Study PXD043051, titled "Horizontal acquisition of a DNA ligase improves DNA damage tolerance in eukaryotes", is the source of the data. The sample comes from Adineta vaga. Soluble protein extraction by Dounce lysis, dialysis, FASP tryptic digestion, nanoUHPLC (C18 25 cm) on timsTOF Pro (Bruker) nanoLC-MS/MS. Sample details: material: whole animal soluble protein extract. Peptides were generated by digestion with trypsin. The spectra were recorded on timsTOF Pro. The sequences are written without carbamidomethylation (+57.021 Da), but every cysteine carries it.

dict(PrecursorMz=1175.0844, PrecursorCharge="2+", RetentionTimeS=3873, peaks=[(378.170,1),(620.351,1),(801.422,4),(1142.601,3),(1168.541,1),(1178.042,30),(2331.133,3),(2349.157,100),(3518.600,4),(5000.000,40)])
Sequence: TFELKEECGINNLPNQIMAK
P(correct): 60%
Alternative assignments: other (40%)
Measured neutral mass: 2348.154 Da
Marked peaks: 2349.157 is prec | 801.422 is y7 | 1142.601 is y10 | 378.170 is b3